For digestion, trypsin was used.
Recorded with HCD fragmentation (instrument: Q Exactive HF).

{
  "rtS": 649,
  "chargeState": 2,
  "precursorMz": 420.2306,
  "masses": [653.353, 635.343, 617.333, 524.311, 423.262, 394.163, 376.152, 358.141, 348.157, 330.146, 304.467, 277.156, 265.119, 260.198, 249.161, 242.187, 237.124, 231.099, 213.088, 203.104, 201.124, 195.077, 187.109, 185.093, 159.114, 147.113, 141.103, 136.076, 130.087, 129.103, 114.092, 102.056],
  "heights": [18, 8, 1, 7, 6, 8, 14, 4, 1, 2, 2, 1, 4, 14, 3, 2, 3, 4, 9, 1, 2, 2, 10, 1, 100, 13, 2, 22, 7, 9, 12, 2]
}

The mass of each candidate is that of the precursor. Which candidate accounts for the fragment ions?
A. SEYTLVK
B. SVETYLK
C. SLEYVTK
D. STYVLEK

Best fit: B

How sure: firm, 99%
Marked peaks:
* 159.114 = a2
* 136.076 = imm Y
* 653.353 = y5
* 260.198 = y2
* 376.152 = internal-ETY-H2O
* 147.113 = y1
* 187.109 = b2
* 129.103 = y1-H2O
* 213.088 = internal-ET-H2O
* 635.343 = y5-H2O
* 394.163 = internal-ETY
* 524.311 = y4
* 130.087 = y1-NH3
* 423.262 = y3
* 231.099 = internal-ET
* 265.119 = internal-TY
* 237.124 = internal-TY-CO
* 249.161 = internal-YL-CO
* 242.187 = y2-H2O
* 102.056 = imm E
* 203.104 = internal-ET-CO
* 277.156 = internal-YL